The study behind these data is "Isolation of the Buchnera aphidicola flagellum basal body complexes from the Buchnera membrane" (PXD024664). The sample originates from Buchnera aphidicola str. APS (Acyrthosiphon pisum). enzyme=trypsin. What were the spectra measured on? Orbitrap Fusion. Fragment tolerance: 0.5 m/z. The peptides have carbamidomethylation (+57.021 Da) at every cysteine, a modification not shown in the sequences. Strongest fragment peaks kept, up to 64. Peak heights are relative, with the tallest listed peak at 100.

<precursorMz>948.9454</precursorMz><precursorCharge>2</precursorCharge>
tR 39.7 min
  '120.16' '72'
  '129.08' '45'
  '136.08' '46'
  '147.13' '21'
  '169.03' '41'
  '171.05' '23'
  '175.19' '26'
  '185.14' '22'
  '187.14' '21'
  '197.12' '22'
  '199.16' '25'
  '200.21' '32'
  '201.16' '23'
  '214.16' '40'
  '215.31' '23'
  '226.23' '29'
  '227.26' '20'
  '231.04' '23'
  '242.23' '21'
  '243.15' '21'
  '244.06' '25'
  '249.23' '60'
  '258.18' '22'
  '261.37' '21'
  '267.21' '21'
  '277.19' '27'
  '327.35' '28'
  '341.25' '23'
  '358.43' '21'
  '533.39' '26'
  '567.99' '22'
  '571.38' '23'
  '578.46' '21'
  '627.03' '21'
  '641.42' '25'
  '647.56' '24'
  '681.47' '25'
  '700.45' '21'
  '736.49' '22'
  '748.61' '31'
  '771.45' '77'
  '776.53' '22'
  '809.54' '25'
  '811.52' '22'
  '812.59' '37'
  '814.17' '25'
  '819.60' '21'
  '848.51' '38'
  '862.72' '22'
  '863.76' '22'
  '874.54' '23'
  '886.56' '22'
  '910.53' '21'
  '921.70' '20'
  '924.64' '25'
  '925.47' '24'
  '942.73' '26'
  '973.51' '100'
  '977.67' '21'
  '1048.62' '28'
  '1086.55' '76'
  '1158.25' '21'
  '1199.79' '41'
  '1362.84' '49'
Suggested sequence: GINSYYLISDGGTMSYR - 99%
Mods: none
Calculated mass: 1895.8724 Da
Matched intensity: 28%
Bonds covered: 7 of 16
Protein match: NADH-quinone oxidoreductase subunit C/D (nuoC, P57254)
Position in protein: 542-558
Measured neutral mass: 1895.876 Da
Order taken from the database: G1-Y5, G11-Y16
Peak annotations: {"imm. Y": 136.08, "y1": 175.19, "b3-H2O": 267.21, "b6-NH3": 681.47, "y7": 771.45, "b7": 811.52, "y8": 886.56, "b8": 924.64, "y9": 973.51, "y10": 1086.55, "y11": 1199.79, "y12": 1362.84}